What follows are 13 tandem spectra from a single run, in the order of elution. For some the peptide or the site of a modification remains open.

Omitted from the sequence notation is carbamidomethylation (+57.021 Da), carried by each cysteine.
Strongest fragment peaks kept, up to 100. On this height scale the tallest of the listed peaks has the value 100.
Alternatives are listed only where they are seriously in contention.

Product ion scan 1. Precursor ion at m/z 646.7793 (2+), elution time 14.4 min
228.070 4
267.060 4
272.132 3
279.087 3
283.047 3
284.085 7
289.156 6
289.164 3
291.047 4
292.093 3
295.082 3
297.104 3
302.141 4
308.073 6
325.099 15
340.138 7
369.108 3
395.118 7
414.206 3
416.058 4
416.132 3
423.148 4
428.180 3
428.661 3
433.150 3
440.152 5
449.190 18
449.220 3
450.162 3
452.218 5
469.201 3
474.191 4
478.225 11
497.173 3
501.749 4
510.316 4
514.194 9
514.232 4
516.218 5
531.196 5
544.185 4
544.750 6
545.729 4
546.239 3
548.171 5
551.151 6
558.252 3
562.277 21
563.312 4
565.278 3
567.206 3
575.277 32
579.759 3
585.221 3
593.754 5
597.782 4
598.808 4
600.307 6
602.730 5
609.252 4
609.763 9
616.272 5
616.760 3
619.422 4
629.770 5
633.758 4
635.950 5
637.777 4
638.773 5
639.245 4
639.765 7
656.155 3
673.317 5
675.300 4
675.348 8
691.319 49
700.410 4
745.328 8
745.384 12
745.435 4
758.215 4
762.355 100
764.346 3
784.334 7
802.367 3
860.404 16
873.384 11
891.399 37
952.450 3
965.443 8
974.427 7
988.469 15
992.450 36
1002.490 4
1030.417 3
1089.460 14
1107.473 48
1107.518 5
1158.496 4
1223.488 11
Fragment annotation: {"289.164": "y2", "449.190": "y3", "562.277": "y4", "691.319": "y5", "762.355": "y6", "891.399": "y7", "992.450": "y8", "1107.473": "y9", "272.132": "y2-NH3", "673.317": "y5-H2O", "745.328": "y6-NH3", "873.384": "y7-H2O", "974.427": "y8-H2O", "1089.460": "y9-H2O", "545.729": "y9-NH3 2+", "609.763": "y10-NH3 2+", "284.085": "b3-NH3", "585.221": "b6-NH3", "637.777": "precursor-H2O 2+"}
Rank 1: GQDTEAELCNR
Confidence in the match: confident

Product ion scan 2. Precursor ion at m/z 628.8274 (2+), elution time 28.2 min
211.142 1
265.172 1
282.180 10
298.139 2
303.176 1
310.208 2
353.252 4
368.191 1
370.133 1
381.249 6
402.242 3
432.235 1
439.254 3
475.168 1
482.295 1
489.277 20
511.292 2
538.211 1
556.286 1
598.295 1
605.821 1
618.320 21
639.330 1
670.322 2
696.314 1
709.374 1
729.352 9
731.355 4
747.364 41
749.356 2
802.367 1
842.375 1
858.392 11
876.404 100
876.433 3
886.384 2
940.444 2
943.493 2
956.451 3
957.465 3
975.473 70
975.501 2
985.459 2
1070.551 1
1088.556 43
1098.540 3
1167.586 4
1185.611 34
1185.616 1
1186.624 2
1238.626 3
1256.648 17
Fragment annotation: {"303.176": "y2", "402.242": "y3", "489.277": "y4", "618.320": "y5", "747.364": "y6", "876.404": "y7", "975.473": "y8", "1088.556": "y9", "1185.611": "y10", "282.180": "b3", "381.249": "b4", "639.330": "b6", "729.352": "y6-H2O", "858.392": "y7-H2O", "957.465": "y8-H2O", "1070.551": "y9-H2O", "1167.586": "y10-H2O", "353.252": "a4", "1256.648": "precursor", "211.142": "internal PL", "439.254": "internal PLVE", "475.168": "internal EEES", "1186.624": "y10 iso1"}
Rank 1: APLVEEESVQR
Confidence in the match: confident

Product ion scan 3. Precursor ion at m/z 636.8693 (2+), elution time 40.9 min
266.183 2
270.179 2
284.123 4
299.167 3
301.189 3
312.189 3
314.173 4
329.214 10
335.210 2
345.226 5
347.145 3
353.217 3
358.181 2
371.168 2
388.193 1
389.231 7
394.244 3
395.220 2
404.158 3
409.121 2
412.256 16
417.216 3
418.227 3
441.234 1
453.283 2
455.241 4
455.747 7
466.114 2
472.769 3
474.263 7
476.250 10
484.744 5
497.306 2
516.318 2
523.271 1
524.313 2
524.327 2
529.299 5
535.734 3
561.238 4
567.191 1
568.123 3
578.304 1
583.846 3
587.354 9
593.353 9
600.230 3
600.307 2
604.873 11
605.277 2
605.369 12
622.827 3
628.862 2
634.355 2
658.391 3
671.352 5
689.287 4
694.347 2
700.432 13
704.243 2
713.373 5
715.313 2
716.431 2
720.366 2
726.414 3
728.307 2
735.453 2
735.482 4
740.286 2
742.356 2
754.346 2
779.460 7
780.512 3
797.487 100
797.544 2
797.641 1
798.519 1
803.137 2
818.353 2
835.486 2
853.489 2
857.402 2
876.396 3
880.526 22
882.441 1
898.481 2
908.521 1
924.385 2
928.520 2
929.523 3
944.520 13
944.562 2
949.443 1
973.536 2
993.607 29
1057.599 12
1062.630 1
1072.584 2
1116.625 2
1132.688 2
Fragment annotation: {"345.226": "y3", "474.263": "y4", "587.354": "y5", "700.432": "y6", "797.487": "y7", "944.520": "y8", "472.769": "y8 2+", "1057.599": "y9", "529.299": "y9 2+", "593.353": "y10 2+", "329.214": "b3", "476.250": "b4", "928.520": "b8", "880.526": "y8-CH4SO", "993.607": "y9-CH4SO", "497.306": "y9-CH4SO 2+", "312.189": "b3-NH3", "412.256": "b4-CH4SO", "604.873": "precursor-CH4SO 2+", "358.181": "internal LM[+15.9949]P", "605.369": "precursor-CH4SO 2+ iso1"}
Rank 1: SKLM[+15.9949]PILEAVR
Confidence in the match: confident

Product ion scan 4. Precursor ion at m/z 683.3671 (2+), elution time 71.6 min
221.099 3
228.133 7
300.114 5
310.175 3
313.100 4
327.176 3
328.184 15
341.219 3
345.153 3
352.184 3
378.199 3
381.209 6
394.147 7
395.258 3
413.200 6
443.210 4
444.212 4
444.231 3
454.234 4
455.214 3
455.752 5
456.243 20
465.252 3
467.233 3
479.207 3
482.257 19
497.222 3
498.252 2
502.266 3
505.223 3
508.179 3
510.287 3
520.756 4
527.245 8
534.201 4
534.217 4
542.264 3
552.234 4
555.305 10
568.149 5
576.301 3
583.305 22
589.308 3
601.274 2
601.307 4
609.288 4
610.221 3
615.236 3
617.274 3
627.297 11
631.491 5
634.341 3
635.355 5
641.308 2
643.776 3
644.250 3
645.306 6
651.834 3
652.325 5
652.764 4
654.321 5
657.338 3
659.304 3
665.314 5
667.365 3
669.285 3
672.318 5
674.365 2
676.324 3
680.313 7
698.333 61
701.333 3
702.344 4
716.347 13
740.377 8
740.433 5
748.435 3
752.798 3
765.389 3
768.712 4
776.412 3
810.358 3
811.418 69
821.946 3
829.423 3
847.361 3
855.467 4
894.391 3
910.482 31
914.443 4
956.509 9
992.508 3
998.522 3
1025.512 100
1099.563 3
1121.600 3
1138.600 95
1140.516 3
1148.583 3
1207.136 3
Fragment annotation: {"310.175": "y2", "381.209": "y3", "482.257": "y4", "583.305": "y5", "698.333": "y6", "811.418": "y7", "910.482": "y8", "455.752": "y8 2+", "1025.512": "y9", "1138.600": "y10", "228.133": "b2", "341.219": "b3", "456.243": "b4", "555.305": "b5", "680.313": "y6-H2O", "674.365": "precursor-H2O 2+", "328.184": "internal IDV", "443.210": "internal DVID"}
Rank 1: NIIDVIDTTAYK
Confidence in the match: confident

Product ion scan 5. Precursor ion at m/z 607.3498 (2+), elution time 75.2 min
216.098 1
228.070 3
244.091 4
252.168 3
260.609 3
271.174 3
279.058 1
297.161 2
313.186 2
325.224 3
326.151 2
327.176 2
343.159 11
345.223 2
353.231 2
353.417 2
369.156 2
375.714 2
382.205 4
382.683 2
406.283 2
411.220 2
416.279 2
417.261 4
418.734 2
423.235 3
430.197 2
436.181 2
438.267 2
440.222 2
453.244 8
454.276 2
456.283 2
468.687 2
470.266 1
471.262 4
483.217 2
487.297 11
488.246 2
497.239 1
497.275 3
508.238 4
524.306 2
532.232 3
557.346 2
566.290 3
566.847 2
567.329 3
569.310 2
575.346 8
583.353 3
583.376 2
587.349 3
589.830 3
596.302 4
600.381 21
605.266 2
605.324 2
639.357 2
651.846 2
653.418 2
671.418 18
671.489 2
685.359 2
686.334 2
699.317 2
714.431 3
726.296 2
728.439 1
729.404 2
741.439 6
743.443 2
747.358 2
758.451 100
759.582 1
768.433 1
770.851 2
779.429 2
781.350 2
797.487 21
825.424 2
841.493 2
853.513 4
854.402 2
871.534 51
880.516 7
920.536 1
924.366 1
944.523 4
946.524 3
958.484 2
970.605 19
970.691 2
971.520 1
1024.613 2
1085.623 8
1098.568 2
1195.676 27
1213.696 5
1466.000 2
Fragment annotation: {"487.297": "y4", "600.381": "y5", "671.418": "y6", "758.451": "y7", "871.534": "y8", "970.605": "y9", "1085.623": "y10", "244.091": "b2", "343.159": "b3", "271.174": "y2-NH3", "470.266": "y4-NH3", "583.353": "y5-NH3", "596.302": "b6-H2O", "216.098": "a2", "313.186": "internal IAQ"}
Rank 1: QDVLSAIAQLR
Confidence in the match: confident

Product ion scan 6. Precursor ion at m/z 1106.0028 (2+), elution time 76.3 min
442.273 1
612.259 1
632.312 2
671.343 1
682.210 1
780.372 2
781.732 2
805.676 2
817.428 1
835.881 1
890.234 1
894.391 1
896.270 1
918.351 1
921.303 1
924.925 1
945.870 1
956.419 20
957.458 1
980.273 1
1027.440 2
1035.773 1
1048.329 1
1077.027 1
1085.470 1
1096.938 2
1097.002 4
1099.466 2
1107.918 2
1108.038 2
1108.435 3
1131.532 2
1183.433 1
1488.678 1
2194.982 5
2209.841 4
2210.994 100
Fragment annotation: {"632.312": "y5", "1131.532": "y9", "1488.678": "y13", "956.419": "y16 2+", "780.372": "b6", "1097.002": "precursor-H2O 2+", "2210.994": "precursor"}
Rank 1: WLPYYGGENPCELSCIPR
Confidence in the match: probable

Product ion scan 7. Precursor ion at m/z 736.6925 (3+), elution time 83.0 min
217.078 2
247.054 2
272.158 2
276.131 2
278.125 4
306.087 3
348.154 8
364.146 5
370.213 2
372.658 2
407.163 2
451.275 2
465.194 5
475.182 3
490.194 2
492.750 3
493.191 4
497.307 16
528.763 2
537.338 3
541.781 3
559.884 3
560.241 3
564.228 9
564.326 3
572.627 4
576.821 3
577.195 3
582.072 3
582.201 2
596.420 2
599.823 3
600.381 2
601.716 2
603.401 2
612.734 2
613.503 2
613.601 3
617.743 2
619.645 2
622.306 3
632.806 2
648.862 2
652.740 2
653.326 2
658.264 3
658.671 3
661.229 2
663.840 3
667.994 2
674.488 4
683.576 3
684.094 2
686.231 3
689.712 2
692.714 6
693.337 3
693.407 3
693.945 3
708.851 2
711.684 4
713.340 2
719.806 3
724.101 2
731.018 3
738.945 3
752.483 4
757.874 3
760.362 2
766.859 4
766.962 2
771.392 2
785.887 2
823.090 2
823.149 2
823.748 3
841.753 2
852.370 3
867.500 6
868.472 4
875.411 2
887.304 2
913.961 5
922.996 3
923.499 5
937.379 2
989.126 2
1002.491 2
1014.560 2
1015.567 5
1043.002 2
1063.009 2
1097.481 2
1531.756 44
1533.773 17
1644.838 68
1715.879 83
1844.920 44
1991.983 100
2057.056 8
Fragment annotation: {"497.307": "y5", "752.483": "y7", "867.500": "y8", "1014.560": "y9", "564.326": "y10 2+", "1531.756": "y13", "1644.838": "y14", "1715.879": "y15", "1844.920": "y16", "1991.983": "y17", "217.078": "b2", "364.146": "b3", "493.191": "b4", "564.228": "b5", "757.874": "y13-NH3 2+", "913.961": "y16-H2O 2+", "475.182": "b4-H2O", "465.194": "a4", "731.018": "precursor-NH3 3+", "348.154": "internal FEA"}
Rank 1: SEFEALCEDLFDRVPGPVK
Confidence in the match: confident

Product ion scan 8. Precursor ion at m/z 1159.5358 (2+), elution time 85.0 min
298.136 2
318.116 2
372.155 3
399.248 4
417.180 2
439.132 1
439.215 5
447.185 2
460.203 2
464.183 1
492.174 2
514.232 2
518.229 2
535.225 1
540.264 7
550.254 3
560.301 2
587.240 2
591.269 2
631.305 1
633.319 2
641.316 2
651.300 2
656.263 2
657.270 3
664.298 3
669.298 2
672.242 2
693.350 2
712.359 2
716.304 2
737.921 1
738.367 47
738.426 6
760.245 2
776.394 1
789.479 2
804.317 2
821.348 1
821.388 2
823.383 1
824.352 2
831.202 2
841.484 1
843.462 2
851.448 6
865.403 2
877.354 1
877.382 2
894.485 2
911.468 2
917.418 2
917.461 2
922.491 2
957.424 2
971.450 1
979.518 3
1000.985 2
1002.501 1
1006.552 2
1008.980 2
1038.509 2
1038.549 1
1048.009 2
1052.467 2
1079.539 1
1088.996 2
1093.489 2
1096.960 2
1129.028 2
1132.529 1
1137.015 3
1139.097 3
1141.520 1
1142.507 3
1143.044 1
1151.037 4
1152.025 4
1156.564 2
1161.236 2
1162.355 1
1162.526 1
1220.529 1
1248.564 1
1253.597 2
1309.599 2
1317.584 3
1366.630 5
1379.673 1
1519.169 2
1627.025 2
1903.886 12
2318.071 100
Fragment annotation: {"439.215": "y3", "540.264": "y4", "641.316": "y5", "738.367": "y6", "851.448": "y7", "922.491": "y8", "1366.630": "y12", "1000.985": "y18 2+", "318.116": "b3", "417.180": "b4", "821.348": "b8-H2O", "1151.037": "precursor-NH3 2+", "2318.071": "precursor"}
Rank 1: GMEVSSTFLDDVDALPTTYEK
Confidence in the match: probable

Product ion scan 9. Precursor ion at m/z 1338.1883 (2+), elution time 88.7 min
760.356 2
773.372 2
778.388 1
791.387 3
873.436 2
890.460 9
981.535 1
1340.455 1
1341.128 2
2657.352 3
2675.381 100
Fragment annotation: {"981.535": "y8", "791.387": "b7", "890.460": "b8", "773.372": "b7-H2O", "873.436": "b8-NH3", "2675.381": "precursor"}
Rank 1: LAELNSYVPVTSYTGVLTNEYLTK
Confidence in the match: possible

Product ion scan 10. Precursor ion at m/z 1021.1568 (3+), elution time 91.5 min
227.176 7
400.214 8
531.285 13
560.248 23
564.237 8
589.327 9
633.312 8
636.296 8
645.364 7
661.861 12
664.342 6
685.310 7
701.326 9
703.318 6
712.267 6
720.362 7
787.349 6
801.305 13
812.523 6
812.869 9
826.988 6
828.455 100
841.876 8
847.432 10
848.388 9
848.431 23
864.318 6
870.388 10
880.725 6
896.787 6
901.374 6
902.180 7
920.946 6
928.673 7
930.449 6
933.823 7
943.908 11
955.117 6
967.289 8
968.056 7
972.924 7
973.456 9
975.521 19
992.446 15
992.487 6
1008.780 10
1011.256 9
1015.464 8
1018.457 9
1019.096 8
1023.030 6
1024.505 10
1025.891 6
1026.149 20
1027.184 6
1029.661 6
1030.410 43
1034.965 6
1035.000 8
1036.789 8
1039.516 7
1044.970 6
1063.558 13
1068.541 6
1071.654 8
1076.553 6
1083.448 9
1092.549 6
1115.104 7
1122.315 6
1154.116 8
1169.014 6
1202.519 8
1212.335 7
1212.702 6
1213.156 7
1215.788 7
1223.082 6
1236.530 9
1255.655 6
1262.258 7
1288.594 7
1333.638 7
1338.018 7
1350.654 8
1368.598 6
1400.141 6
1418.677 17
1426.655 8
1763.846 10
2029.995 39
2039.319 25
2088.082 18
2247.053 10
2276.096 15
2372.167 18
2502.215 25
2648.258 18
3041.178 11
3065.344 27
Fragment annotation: {"531.285": "y4", "828.455": "y7", "975.521": "y8", "661.861": "y11 2+", "847.432": "y14 2+", "2276.096": "y19", "2502.215": "y21", "400.214": "b4", "560.248": "b5", "901.374": "b8", "1030.410": "b9", "1368.598": "b12", "1015.464": "precursor-NH3 3+"}
Rank 1: SALQCPEDEPQIQQDFLSFPSIDLQR
Confidence in the match: probable

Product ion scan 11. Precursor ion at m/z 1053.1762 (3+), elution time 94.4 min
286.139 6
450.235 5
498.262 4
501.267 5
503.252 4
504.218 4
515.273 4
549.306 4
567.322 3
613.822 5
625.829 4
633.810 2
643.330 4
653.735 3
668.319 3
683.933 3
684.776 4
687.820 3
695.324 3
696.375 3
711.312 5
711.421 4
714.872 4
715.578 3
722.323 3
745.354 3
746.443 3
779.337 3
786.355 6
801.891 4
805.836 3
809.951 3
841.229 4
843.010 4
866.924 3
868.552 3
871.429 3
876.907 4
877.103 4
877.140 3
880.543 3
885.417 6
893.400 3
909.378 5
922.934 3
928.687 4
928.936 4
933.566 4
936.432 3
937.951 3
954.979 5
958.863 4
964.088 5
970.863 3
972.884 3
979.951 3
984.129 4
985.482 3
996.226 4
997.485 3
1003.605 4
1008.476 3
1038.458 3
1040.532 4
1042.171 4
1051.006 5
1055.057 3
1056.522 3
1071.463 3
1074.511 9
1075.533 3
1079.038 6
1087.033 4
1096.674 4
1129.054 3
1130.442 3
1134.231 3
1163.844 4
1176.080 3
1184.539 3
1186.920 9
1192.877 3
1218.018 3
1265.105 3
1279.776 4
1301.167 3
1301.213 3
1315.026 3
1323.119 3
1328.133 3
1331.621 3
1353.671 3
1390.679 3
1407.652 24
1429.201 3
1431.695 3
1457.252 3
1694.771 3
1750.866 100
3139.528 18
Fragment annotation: {"985.482": "y9", "1056.522": "y10", "1184.539": "y11", "1750.866": "y17", "954.979": "y19 2+", "286.139": "b3", "893.400": "b8", "1407.652": "b13", "633.810": "y12-NH3 2+", "866.924": "y17-H2O 2+", "504.218": "internal QNFN"}
Rank 1: EGVAFQNFNLEGTPPSVSVQATVDGFMSTK
Confidence in the match: possible

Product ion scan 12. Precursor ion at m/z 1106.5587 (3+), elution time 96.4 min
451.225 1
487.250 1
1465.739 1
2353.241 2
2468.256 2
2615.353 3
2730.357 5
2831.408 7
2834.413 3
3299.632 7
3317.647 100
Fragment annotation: {"2353.241": "y23", "2468.256": "y24", "2730.357": "y26", "2831.408": "y27", "1465.739": "y28 2+", "487.250": "b6", "3317.647": "precursor"}
Rank 1: GTGATVTDFDGDGLLDLLVAHGESASQPISVFK
Confidence in the match: possible

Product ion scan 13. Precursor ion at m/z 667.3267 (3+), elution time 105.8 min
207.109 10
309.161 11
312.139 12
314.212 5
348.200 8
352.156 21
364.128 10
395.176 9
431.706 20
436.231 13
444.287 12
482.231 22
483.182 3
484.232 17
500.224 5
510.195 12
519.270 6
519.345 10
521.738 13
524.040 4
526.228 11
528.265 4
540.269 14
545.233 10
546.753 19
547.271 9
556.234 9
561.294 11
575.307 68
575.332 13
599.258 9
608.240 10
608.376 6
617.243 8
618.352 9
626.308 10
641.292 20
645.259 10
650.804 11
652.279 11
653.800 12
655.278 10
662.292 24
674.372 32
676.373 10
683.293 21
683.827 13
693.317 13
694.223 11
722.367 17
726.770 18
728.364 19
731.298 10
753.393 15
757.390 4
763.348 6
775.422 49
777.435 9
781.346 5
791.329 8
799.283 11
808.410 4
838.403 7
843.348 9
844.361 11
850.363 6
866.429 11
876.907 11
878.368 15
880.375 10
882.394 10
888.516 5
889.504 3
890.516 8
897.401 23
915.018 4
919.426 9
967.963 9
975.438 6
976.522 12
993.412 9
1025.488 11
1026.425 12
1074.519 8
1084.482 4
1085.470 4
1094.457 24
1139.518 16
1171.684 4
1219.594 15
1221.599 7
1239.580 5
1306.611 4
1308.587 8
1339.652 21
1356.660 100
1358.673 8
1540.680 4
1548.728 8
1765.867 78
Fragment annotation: {"575.307": "y5", "674.372": "y6", "775.422": "y7", "888.516": "y8", "1219.594": "y11", "1356.660": "y12", "728.364": "y13 2+", "540.269": "y14 3+", "1765.867": "y15", "545.233": "b4", "1540.680": "b13", "1339.652": "y12-NH3", "626.308": "b5-H2O", "763.348": "b6-H2O", "878.368": "b7-H2O", "1094.457": "b9-H2O", "1308.587": "b11-H2O", "207.109": "a2"}
Rank 1: SFFYVHDESLTVDIEAK
Confidence in the match: confident

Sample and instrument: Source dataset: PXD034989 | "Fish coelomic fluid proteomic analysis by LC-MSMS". Cleavage enzyme: trypsin. Instrument of acquisition: timsTOF Pro.